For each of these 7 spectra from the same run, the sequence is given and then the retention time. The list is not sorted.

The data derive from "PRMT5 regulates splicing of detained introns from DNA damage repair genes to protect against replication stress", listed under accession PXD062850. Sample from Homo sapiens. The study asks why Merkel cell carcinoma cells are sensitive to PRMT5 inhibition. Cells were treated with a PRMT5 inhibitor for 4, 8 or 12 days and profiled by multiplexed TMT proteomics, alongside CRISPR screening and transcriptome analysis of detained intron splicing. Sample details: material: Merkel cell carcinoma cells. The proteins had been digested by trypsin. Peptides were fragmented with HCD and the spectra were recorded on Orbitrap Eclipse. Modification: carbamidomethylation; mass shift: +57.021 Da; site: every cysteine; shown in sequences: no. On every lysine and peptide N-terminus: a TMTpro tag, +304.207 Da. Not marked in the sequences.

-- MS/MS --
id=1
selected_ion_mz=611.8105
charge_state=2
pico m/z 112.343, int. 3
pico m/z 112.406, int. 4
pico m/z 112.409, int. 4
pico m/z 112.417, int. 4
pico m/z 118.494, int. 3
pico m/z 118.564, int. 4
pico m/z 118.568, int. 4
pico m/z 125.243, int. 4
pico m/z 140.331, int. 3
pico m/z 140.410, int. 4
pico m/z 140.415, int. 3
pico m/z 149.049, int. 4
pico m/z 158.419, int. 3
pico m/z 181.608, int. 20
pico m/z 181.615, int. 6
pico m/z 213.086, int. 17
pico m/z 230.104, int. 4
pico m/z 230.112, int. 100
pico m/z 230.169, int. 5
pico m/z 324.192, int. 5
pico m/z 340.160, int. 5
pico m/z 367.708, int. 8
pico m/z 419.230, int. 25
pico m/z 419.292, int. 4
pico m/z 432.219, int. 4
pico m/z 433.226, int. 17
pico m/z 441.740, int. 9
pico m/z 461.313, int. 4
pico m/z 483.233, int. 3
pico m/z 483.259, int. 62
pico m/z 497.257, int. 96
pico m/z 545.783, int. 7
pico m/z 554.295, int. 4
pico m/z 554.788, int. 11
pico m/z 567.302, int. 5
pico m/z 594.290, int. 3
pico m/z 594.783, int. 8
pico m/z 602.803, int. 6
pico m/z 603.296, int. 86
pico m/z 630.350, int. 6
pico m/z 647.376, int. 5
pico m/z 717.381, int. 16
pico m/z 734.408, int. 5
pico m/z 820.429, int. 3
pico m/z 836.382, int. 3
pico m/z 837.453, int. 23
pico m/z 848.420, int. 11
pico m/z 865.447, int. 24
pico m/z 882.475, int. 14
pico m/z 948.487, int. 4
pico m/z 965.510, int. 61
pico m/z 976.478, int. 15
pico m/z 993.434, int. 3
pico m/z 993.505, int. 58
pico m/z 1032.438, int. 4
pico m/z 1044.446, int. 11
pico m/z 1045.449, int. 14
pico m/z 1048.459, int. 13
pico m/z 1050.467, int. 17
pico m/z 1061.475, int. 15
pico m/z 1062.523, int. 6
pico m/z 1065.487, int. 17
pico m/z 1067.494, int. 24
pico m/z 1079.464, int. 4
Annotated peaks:
ion	m/z
y2 +PN	230.112
b1 +R	461.313
b3 +GE	647.376
b4 +S	734.408
b4(2+)	367.708
b5 +M	865.447
b5(2+)	433.226
b6 +Q	993.505
b6(2+)	497.257
b7(2+) +P	545.783
y2-NH3	213.086
y3-H2O	340.160
b3-NH3	630.350
b4-NH3	717.381
b5-NH3	848.420
b6-NH3	976.478
a5	837.453
a6	965.510
parent-H2O(2+)	602.803
parent-NH3(2+)	603.296
Best hit: RGESMQPN
Confidence: very high
RT (min): 5.8

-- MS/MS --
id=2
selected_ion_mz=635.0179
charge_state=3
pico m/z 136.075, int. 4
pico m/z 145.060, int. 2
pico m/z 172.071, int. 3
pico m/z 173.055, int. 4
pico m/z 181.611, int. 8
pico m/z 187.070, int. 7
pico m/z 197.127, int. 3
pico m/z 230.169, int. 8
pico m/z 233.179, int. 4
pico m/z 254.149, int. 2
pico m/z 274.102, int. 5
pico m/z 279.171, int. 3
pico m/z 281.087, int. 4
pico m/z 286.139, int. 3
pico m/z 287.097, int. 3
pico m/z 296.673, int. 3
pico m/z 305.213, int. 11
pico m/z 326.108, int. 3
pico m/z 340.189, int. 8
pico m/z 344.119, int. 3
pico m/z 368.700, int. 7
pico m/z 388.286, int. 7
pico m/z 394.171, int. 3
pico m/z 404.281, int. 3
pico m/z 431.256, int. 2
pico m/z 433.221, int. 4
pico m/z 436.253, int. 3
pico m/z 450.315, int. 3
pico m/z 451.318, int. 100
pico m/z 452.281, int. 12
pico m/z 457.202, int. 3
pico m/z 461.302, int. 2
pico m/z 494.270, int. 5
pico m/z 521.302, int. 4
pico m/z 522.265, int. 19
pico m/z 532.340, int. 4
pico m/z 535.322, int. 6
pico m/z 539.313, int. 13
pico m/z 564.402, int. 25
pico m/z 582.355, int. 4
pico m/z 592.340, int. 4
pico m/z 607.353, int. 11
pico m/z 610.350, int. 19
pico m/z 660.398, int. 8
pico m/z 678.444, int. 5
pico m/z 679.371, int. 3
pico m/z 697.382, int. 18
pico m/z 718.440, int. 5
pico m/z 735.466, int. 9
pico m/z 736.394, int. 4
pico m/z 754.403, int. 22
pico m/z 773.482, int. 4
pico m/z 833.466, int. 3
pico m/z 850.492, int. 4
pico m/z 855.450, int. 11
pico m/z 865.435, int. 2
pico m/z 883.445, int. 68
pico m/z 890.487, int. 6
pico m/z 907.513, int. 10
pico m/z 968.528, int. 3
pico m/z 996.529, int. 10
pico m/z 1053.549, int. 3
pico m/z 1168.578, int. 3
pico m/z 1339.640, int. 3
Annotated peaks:
ion	m/z
y1 +K	451.318
y2 +I	564.402
y3 +N	678.444
y4 +G	735.466
y5 +N[+0.9840]	850.492
y6 +G	907.513
b1 +F	452.281
b2 +S	539.313
b3 +A	610.350
b4 +S	697.382
b5 +G	754.403
b6 +E	883.445
b7 +L	996.529
b8 +G	1053.549
b9 +N[+0.9840]	1168.578
b11 +GN	1339.640
y4-NH3	718.440
y5-NH3	833.466
y6-NH3	890.487
b2-H2O	521.302
b3-H2O	592.340
b4-H2O	679.371
b5-H2O	736.394
b6-H2O	865.435
a3	582.355
a6	855.450
a7	968.528
internal SG	145.060
internal GN	172.071
internal GN[+0.9840]	173.055
internal GE	187.070
internal SGE	274.102
internal LGN[+0.9840]	286.139
internal N[+0.9840]GN	287.097
internal GN[+0.9840]GN	344.119
cleaved tag	305.213
Best hit: FSASGELGN[+0.9840]GNIK
Confidence: very high
RT (min): 29.1

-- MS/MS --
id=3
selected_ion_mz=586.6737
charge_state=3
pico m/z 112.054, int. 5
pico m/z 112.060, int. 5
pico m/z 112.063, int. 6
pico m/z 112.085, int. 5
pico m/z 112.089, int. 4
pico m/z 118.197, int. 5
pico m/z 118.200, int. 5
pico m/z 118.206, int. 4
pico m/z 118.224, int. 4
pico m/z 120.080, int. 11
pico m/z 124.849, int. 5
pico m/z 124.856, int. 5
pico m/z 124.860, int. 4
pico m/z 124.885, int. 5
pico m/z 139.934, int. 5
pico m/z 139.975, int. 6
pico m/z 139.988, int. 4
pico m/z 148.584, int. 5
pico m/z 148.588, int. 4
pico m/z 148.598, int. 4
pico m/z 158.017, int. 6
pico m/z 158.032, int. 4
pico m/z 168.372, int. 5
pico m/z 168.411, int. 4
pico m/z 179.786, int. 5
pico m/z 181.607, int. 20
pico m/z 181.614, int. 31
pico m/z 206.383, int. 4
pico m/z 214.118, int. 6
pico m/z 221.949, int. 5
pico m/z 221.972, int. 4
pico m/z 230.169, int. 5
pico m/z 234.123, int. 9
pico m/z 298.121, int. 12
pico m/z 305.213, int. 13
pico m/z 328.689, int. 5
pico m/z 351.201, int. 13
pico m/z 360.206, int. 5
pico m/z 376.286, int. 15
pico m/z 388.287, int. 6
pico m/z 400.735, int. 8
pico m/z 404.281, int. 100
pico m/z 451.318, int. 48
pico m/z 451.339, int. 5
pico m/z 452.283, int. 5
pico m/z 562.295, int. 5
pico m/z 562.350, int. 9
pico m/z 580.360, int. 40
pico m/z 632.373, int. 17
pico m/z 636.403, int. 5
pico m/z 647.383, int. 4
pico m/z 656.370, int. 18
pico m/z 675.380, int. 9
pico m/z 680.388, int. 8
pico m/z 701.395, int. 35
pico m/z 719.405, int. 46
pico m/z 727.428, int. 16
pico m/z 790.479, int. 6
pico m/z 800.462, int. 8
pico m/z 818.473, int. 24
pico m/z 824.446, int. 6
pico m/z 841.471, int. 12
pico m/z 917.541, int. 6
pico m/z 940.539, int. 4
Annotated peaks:
ion	m/z
y1 +K	451.318
y2 +E	580.360
y3 +F	727.428
y4 +N	841.471
y5 +V	940.539
b1 +V	404.281
b3 +PM	632.373
b4 +S	719.405
b5 +V	818.473
b6 +V	917.541
y2-H2O	562.350
y4-NH3	824.446
b4-H2O	701.395
b5-H2O	800.462
a1	376.286
a5	790.479
internal VN	214.118
F immonium	120.080
cleaved tag	305.213
Best hit: VPMSVVNFEK
Confidence: very high
RT (min): 51.7

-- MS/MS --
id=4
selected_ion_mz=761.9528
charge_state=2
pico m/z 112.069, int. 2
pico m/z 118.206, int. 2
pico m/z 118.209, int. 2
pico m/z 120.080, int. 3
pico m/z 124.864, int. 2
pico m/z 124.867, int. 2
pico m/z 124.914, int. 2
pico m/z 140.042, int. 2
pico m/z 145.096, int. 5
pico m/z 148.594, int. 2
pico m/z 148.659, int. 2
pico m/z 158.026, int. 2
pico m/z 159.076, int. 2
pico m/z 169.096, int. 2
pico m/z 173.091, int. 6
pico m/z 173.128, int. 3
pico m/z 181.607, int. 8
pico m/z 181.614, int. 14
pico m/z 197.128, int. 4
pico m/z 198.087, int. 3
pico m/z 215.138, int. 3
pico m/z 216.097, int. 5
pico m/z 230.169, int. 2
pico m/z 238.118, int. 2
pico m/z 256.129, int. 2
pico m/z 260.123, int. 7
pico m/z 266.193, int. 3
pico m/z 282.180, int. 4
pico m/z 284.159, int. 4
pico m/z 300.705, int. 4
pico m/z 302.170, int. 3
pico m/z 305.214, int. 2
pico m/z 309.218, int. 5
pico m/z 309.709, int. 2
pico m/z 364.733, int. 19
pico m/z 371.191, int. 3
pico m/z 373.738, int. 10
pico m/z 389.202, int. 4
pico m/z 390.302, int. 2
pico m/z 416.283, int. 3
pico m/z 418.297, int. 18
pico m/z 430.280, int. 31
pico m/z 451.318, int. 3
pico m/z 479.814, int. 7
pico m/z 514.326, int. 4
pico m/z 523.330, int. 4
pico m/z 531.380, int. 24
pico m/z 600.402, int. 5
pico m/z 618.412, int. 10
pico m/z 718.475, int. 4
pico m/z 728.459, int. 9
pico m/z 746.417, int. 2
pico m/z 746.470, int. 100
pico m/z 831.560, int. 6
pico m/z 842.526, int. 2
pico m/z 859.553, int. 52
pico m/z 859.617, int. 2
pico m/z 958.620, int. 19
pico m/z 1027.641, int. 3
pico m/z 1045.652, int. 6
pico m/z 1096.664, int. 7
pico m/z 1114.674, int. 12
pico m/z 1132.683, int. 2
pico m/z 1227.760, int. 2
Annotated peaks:
ion	m/z
b1 +L	418.297
b2 +I	531.380
b3 +S	618.412
b4 +Q	746.470
b5 +I	859.553
b6 +V	958.620
b7 +S	1045.652
b8 +S	1132.683
y2-H2O	159.076
y3-H2O	260.123
b3-H2O	600.402
b4-H2O	728.459
b5-NH3	842.526
b7-H2O	1027.641
b8-H2O	1114.674
b9-H2O	1227.760
a1	390.302
a4	718.475
a5	831.560
internal TA-CO	145.096
internal TA	173.091
internal IT-H2O	197.128
internal SQ-H2O	198.087
internal IT	215.138
internal SQ	216.097
internal SIT-H2O	284.159
internal SIT	302.170
internal SSIT	389.202
cleaved tag	305.214
Best hit: LISQIVSSITAS
Confidence: very high
RT (min): 86.5

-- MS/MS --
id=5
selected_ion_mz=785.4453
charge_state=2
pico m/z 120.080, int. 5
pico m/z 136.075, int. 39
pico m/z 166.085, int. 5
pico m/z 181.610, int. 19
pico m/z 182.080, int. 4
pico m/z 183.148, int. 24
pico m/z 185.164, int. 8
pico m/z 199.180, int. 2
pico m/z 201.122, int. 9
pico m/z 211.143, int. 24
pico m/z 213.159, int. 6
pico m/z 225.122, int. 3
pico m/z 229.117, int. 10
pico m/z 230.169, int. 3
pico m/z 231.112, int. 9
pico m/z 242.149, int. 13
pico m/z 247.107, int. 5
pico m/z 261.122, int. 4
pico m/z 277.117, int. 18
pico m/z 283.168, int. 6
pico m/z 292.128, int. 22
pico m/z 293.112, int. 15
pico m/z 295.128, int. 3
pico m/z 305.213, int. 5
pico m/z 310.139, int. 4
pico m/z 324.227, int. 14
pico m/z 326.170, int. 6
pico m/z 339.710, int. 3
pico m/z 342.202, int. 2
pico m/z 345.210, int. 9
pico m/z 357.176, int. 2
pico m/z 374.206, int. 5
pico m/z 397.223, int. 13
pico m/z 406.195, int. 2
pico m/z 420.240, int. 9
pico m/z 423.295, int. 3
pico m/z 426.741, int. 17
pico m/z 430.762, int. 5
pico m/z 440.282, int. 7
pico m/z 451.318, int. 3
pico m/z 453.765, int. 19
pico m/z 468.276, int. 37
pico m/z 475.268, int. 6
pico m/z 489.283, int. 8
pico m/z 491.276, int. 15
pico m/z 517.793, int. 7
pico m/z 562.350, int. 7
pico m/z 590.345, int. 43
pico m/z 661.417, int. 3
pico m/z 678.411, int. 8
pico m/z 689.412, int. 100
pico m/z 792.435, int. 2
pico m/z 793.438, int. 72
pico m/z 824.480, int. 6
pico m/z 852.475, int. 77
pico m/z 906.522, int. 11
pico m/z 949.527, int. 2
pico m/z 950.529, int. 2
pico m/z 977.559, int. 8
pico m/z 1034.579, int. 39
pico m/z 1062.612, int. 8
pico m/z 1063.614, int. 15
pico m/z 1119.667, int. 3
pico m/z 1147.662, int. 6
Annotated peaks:
ion	m/z
y1 +Y	182.080
y2 +Q	310.139
b1 +Y	468.276
b3 +PI	678.411
b4 +D	793.438
b5 +L	906.522
b6 +A	977.559
b7 +G	1034.579
b8 +L	1147.662
y2-H2O	292.128
y2-NH3	293.112
y3-NH3	406.195
a1	440.282
a8	1119.667
internal LAG	242.149
internal PID	326.170
internal IDL	342.202
internal DLAG	357.176
Y immonium	136.075
cleaved tag	305.213
Best hit: YPIDLAGLLQY
Confidence: very high
RT (min): 86.4

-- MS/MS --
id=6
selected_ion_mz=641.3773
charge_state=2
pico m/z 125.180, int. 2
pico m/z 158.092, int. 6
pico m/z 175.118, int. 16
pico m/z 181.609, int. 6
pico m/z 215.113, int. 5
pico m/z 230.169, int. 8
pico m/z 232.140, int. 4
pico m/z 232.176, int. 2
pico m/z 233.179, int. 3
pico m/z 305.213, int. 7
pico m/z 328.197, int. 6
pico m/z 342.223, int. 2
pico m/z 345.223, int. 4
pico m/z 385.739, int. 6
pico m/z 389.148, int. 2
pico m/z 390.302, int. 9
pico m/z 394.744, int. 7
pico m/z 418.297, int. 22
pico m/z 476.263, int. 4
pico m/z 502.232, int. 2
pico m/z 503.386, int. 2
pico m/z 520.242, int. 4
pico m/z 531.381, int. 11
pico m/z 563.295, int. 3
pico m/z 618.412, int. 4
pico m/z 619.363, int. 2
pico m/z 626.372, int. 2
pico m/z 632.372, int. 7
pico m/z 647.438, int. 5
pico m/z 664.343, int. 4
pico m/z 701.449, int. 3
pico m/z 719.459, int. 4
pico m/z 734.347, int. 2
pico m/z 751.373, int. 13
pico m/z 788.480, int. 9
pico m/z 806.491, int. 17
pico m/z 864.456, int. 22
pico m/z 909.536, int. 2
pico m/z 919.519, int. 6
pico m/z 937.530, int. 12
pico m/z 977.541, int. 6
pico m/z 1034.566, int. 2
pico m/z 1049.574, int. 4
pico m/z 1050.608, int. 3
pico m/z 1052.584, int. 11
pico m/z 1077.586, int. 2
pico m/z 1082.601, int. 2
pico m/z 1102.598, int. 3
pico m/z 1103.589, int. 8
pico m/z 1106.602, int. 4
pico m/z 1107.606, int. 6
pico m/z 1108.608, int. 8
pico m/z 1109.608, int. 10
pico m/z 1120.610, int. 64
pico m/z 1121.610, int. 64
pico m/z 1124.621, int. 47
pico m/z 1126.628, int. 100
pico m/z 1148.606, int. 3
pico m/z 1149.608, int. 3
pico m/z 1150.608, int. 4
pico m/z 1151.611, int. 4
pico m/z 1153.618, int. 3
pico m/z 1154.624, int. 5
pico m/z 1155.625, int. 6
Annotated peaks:
ion	m/z
y1 +R	175.118
y2 +G	232.140
y3 +L	345.223
y4 +M	476.263
y5 +S	563.295
y6 +T	664.343
y7 +S	751.373
y8 +I	864.456
b1 +L	418.297
b2 +I	531.381
b3 +S	618.412
b4 +T	719.459
b5 +S	806.491
b6 +M	937.530
b7 +L	1050.608
y1-NH3	158.092
y2-NH3	215.113
y3-NH3	328.197
y7-NH3	734.347
b4-H2O	701.449
b5-H2O	788.480
b6-H2O	919.519
a1	390.302
a2	503.386
a6	909.536
parent-H2O(2+)	632.372
cleaved tag	305.213
Best hit: LISTSMLGR
Confidence: very high
RT (min): 35.9

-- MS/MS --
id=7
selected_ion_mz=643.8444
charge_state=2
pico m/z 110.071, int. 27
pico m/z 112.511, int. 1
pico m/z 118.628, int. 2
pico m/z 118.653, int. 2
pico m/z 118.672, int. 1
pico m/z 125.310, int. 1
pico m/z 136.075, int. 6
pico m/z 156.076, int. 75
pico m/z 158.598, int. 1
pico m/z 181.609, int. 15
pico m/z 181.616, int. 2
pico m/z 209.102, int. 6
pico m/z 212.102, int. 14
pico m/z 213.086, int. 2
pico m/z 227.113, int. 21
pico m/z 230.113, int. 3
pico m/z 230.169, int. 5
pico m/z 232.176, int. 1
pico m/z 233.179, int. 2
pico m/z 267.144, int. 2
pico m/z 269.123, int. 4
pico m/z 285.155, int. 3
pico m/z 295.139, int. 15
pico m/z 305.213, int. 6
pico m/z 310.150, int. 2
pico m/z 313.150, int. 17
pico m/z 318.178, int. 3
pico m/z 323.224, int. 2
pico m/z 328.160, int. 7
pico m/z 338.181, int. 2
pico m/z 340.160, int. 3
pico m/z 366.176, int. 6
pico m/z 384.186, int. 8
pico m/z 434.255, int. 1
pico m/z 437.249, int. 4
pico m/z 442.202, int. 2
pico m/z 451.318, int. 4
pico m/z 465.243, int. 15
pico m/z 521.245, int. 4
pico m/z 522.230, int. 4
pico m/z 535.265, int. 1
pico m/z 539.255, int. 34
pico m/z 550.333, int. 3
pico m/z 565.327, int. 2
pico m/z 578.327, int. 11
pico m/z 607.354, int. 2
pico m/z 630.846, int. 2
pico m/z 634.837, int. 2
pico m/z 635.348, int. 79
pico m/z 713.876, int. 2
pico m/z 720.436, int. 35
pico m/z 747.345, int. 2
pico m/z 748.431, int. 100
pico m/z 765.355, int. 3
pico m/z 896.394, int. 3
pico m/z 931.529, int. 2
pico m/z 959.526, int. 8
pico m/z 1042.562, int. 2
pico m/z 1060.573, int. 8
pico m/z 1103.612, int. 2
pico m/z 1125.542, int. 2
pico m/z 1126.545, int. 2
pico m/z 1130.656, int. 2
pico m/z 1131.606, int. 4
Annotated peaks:
ion	m/z
y1 +H	156.076
y2 +A	227.113
y3 +T	328.160
y4 +N	442.202
y5 +P	539.255
b1 +C	465.243
b2 +L	578.327
b3 +G	635.348
b4 +I	748.431
b6 +PN	959.526
b7 +T	1060.573
b8 +A	1131.606
y2-H2O	209.102
y3-H2O	310.150
y5-H2O	521.245
y5-NH3	522.230
b7-H2O	1042.562
a1	437.249
a2	550.333
a3	607.354
a4	720.436
a6	931.529
a8	1103.612
parent-H2O(2+)	634.837
internal PN	212.102
internal PNT-H2O	295.139
internal PNT	313.150
internal PNTA	384.186
H immonium	110.071
cleaved tag	305.213
Best hit: CLGIPNTAH
Confidence: very high
RT (min): 14.2